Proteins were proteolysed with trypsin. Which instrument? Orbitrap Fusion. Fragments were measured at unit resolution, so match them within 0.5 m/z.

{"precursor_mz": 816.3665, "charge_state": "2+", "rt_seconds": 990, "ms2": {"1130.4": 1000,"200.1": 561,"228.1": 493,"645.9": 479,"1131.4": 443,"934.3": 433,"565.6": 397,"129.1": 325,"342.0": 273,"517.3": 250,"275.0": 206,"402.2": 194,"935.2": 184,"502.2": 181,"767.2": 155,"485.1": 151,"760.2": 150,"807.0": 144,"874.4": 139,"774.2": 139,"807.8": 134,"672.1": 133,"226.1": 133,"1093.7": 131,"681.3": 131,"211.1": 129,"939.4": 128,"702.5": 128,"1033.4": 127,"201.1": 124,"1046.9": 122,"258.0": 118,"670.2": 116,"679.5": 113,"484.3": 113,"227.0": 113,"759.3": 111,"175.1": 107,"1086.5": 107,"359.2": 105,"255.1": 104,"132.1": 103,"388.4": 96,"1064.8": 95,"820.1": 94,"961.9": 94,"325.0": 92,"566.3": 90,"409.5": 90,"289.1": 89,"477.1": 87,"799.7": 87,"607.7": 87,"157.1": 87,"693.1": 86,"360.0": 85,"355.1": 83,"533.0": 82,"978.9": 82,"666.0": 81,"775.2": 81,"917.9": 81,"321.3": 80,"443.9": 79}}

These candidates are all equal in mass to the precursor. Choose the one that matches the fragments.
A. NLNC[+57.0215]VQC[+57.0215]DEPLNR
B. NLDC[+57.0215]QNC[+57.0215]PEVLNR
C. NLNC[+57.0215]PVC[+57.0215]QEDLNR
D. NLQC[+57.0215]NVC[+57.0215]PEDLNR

C. The b and y ion matches total 11 for A, 9 for B, 15 for C and 9 for D.

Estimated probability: 99%
Identified fragments: y1 (175.1), y2 (289.1), y3 (402.2), y6 (774.2), y7 (934.3), y8 (1033.4), y9 (1130.4), y9++ (565.6), y10++ (645.9), y12++ (759.3), b2 (228.1), b3 (342.0), b4 (502.2), y1-H2O (157.1), b2-NH3 (211.1), b3-NH3 (325.0), b4-NH3 (485.1), a2 (200.1), y4 or y8++ (517.3), y6 isotope (775.2), y7 isotope (935.2), y9 isotope (1131.4)